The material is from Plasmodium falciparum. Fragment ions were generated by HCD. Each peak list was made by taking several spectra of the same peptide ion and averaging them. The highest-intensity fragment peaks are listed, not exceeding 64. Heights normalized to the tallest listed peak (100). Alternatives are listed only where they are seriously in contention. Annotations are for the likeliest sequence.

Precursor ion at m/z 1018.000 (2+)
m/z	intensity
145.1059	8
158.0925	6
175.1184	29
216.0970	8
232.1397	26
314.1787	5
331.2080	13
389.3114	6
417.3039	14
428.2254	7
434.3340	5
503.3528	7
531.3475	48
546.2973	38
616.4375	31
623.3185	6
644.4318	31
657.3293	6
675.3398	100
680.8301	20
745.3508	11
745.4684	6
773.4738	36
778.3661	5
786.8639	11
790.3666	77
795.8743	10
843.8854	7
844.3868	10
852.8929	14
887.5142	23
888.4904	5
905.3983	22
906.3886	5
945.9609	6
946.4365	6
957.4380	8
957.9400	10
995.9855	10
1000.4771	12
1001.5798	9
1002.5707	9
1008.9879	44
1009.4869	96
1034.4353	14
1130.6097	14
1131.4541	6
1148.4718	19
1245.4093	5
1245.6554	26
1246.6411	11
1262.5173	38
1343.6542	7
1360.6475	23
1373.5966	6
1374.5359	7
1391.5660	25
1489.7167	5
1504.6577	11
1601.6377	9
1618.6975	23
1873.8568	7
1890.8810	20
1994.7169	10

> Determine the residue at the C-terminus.
Arginine, i.e. R.

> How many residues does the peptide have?
15 residues.

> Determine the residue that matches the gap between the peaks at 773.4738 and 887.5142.
Observed 114.0404, residue mass 114.0429, matched to asparagine (N).

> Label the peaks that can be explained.
- y1 +R, 175.1184
- y2 +G, 232.1397
- y3 +V, 331.2080
- y5 +TN, 546.2973
- y6 +E, 675.3398
- y7 +D, 790.3666
- y8 +D, 905.3983
- y9 +E, 1034.4353
- y10 +N, 1148.4718
- y11 +N, 1262.5173
- y12 +E, 1391.5660
- y13 +L, 1504.6577
- y14 +N, 1618.6975
- b1 +[+144.1021]-K[+144.1021], 417.3039
- b2 +N, 531.3475
- b3 +L, 644.4318
- b4 +E, 773.4738
- b5 +N, 887.5142
- b7 +NE, 1130.6097
- b8^2+ +D, 623.3185
- b9 +D, 1360.6475
- b9^2+, 680.8301
- b10^2+ +E, 745.3508
- b11^2+ +T, 795.8743
- b12^2+ +N, 852.8929
- y1-17, 158.0925
- y3-17, 314.1787
- y4-17, 428.2254
- y6-18, 657.3293
- y10-17, 1131.4541
- y12-17, 1374.5359
- b11-18^2+, 786.8639
- b12-18^2+, 843.8854
- b12-17^2+, 844.3868
- a1, 389.3114
- a2, 503.3528
- a3, 616.4375
- a4, 745.4684
- prec-18^2+, 1008.9879
- prec-17^2+, 1009.4869
- TN internal, 216.0970
- whole tag, 145.1059
- y8 iso1, 906.3886

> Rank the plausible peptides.
1) [+144.1021]-K[+144.1021]NLENNEDDETNVGR - 0.99

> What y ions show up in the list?
y1, y2, y3, y5, y6, y7, y8, y9, y10, y11, y12, y13 and y14.

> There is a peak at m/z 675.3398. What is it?
m/z 675.3398 represents y6, namely the last 6 residues (ETNVGR), charge 1+.

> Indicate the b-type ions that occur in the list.
b1, b2, b3, b4, b5, b7, b8, b9, b10, b11 and b12.